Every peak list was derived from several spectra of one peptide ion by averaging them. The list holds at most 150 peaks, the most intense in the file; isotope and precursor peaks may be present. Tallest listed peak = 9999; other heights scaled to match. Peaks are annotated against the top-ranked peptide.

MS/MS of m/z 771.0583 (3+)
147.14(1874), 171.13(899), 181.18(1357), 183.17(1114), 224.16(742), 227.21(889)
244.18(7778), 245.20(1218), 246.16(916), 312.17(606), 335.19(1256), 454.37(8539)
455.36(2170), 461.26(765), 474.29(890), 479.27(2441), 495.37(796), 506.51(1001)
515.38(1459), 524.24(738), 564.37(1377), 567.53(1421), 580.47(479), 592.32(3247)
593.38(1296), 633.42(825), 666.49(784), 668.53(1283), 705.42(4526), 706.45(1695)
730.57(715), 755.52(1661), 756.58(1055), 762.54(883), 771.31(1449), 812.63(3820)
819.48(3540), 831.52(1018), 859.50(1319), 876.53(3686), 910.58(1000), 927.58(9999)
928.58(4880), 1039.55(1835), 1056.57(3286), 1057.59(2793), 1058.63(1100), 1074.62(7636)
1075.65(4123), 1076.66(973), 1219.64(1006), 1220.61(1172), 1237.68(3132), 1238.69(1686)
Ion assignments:
- y1 +K, 147.14
- y2 +P, 244.18
- y4 +PL, 454.37
- y5 +L, 567.53
- y6 +T, 668.53
- y7 +S, 755.52
- y8 +G, 812.63
- y9 +N[Deamidated], 927.58
- b4, 479.27
- b5 +L, 592.32
- b6 +L, 705.42
- b7 +N, 819.48
- b8 +G, 876.53
- y2-NH3, 227.21
- y9-NH3, 910.58
- b4-H2O, 461.26
- b8-NH3, 859.50
- b10-H2O, 1056.57
- b11-H2O, 1219.64
- a5, 564.37
- y10 or b10, 1074.62
- b11-NH3 or y11-NH3, 1220.61
- y11 or b11, 1237.68
- y4 M+1, 455.36
- b5 M+1, 593.38
- b6 M+1, 706.45
- y7 M+1, 756.58
- y9 M+1, 928.58
- b10-H2O M+1, 1057.59
Proposed peptide: PHEDLLNGPTYFN[Deamidated]GSTLPLPK
Certainty: 99%
Formula: C106H159N25O33
Theoretical neutral mass: 2310.1532 Da
Matched intensity: 76%
Order not shown by the fragments: P1-D4, P9-F12, P18-L19

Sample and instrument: Origin (species): Zea mays. Ions fragmented via HCD. Expect fragment mass errors of up to 0.5 m/z.